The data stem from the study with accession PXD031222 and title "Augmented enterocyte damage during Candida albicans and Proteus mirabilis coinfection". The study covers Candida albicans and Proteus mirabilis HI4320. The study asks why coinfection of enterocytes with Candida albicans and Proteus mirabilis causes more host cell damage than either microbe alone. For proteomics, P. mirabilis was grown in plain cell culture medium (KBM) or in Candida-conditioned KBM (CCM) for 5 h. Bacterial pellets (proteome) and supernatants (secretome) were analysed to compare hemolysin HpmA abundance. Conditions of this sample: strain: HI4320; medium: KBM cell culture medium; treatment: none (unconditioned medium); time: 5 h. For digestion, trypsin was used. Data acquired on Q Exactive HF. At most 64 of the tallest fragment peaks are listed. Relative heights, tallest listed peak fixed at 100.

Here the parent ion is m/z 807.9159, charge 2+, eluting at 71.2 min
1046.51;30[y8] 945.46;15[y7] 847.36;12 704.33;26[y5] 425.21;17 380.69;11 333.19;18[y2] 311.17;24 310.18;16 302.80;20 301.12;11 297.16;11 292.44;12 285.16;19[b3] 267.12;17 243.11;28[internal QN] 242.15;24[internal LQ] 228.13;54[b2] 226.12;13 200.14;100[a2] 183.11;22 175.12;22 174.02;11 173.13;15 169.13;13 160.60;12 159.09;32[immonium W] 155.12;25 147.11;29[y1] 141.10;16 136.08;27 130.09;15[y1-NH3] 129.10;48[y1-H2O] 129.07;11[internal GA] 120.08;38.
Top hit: NIGANVTLQNQEWK
Conf.: 0.99
Could also be: n/a
PTMs: none
Elemental formula: C70H111N21O23
Bond coverage: 7 of 13
Protein: Oligopeptide ABC transporter, oligopeptide-binding protein (oppA2, B4EXB1)
Protein positions: 413-426
Protein's organism: Proteus mirabilis
Observed mass: 1613.817 Da